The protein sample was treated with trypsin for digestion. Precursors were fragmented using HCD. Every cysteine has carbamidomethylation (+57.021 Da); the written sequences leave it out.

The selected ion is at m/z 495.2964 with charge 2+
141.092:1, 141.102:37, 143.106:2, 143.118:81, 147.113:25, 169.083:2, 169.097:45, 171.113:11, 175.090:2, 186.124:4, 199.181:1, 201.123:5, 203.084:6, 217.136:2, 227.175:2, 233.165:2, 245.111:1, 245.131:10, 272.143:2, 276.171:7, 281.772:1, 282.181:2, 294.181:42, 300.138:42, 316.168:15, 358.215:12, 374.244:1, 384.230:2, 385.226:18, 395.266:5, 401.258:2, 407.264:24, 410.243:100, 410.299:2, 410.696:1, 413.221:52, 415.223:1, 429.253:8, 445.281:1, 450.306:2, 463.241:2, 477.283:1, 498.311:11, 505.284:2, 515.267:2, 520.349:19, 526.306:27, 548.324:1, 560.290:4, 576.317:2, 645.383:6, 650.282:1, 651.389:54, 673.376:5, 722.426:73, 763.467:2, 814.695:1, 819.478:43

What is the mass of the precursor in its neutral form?
988.578 Da, i.e. (m/z − 1.00728) × 2.

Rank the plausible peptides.
GIPAMLLFK
How sure: near certain, 99%

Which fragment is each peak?
y7++	410.243
a2	143.118
y6	722.426
y5	651.389
internal-IPAM	413.221
internal-PA	169.097
y7	819.478
y2	294.181
internal-PAM	300.138
internal-PA-CO	141.102
internal-PAMLL	526.306
y1	147.113
y3	407.264
y4	520.349
internal-AML	316.168
internal-MLL	358.215
b2	171.113
internal-ML	245.131
internal-AMLL	429.253
y2-H2O	276.171
internal-AM	203.084
internal-PAMLLF	673.376
internal-ML-CO	217.136
internal-LL	227.175
internal-MLLF	505.284
internal-IPA	282.181
internal-AM-CO	175.090
internal-LLF	374.244
internal-LL-CO	199.181